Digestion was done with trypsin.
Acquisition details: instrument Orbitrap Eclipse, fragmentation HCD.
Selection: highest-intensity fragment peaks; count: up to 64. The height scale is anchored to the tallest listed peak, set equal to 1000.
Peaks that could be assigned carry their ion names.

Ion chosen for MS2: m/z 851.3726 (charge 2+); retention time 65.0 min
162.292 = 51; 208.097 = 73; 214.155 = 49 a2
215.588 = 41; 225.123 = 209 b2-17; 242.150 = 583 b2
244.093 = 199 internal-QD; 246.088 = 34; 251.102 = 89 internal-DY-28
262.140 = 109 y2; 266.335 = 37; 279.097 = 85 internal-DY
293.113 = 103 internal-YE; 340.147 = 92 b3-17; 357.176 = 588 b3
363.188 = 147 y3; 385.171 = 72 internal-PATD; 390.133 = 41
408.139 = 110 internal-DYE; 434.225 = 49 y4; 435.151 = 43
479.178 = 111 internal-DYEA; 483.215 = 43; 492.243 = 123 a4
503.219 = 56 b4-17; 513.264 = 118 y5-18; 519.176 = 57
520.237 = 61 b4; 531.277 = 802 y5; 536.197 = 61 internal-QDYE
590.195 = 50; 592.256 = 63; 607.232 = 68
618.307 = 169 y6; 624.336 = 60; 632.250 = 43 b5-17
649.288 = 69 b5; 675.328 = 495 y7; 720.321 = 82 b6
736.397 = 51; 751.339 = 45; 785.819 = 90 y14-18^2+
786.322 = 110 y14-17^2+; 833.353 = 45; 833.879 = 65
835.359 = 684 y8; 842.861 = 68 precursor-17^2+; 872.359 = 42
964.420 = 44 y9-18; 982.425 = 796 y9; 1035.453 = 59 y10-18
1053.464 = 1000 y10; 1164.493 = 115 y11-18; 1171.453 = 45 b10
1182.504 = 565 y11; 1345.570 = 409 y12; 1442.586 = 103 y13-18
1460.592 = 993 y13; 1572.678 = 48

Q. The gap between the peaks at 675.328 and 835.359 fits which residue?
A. Delta = 160.031; match: cysteine (C) with carbamidomethylation (residue mass 160.031).

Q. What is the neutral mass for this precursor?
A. That works out to 1700.731 Da: (m/z − 1.00728) × 2.

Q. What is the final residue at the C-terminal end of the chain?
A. That is lysine (K).

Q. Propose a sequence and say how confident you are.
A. LQDYEAFC[Carbamidomethyl]GSPATDK
Confidence: 99%
Alternative assignments: none

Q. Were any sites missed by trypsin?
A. No, none.

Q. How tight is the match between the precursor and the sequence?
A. theoretical_mz=851.3749; error=-2.7 ppm.

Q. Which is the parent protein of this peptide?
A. Adenylyltransferase and sulfurtransferase MOCS3 (MOCS3, A0A8C2LH35), residues 310 to 324 (other genes whose proteins hold it: 1).

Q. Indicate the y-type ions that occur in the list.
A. y2, y3, y4, y5, y6, y7, y8, y9, y10, y11, y12 and y13.